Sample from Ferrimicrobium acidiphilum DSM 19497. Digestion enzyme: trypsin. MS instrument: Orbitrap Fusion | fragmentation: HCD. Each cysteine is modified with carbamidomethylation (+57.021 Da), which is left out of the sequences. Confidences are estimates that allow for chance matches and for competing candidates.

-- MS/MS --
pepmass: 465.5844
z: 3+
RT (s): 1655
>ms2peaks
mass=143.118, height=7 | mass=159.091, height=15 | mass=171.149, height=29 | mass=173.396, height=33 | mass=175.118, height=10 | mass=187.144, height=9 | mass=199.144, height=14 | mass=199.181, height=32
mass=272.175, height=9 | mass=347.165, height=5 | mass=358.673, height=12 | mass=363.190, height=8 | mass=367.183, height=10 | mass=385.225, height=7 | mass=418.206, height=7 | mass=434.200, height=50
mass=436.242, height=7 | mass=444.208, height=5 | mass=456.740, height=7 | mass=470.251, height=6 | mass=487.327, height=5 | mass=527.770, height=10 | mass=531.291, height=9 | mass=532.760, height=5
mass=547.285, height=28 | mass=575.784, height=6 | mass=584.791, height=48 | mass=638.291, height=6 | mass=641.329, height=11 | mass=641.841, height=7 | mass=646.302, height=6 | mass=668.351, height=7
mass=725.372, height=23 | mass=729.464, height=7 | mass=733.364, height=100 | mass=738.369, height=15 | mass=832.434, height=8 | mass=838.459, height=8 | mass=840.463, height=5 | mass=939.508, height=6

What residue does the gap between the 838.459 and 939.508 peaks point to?
That is a gap of 101.049, so it matches threonine (T) (residue mass 101.048).

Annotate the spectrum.
175.118 y1 | 347.165 y3 | 418.206 y4 | 531.291 y5 | 668.351 y6 | 725.372 y7 | 363.190 y7(2+) | 838.459 y8 | 939.508 y9 | 470.251 y9(2+) | 527.770 y10(2+) | 584.791 y11(2+) | 641.329 y12(2+) | 575.784 y11-H2O(2+) | 199.181 a2 | 444.208 int(INDT)

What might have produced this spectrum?
LINDTLGHLAGDR (prob. 99%)

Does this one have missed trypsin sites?
Count: 0.

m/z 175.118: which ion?
That peak, m/z 175.118, is y1: the last residue (R), charge 1+.

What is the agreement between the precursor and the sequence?
The theoretical m/z is 465.5844, which gives an error of 0.0 ppm.